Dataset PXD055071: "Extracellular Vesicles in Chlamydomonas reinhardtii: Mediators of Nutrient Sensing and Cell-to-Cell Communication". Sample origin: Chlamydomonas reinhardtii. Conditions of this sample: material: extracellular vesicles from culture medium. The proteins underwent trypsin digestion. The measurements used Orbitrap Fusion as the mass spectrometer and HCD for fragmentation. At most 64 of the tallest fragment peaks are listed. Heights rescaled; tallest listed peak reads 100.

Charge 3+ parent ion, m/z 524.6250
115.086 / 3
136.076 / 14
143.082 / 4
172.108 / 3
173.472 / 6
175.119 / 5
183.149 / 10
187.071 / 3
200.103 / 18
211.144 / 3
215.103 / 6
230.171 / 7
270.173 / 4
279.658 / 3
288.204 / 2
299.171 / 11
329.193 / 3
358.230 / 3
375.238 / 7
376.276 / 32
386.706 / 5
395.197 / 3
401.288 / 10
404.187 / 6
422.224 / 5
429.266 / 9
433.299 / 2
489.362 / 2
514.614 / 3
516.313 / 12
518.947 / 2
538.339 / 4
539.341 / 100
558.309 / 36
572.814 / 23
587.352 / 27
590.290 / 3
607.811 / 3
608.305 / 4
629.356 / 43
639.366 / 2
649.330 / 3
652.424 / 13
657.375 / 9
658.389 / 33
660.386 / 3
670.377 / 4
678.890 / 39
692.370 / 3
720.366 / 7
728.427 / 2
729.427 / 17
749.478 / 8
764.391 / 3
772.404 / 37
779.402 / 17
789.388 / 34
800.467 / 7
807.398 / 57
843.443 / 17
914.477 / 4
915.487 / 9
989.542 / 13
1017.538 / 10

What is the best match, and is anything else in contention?
[+229.1629]-QAEVDAAAADLLR
Posterior probability: 0.99
Other possibilities: none

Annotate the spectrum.
  175.12 y(1)
  230.17 intact tag
  288.20 y(2)
  358.23 b(1)
  401.29 y(3)
  429.27 b(2)
  516.31 y(4)
  518.95 parent-NH3^3+
  558.31 b(3)
  587.35 y(5)
  639.37 b(4)-H2O
  657.38 b(4)
  658.39 y(6)
  729.43 y(7)
  772.40 b(5)
  800.47 y(8)
  843.44 b(6)
  914.48 b(7)
  915.49 y(9)

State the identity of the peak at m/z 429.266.
At m/z 429.266 the ion is b(2), which denotes the first 2 residues (QA), charge 1+.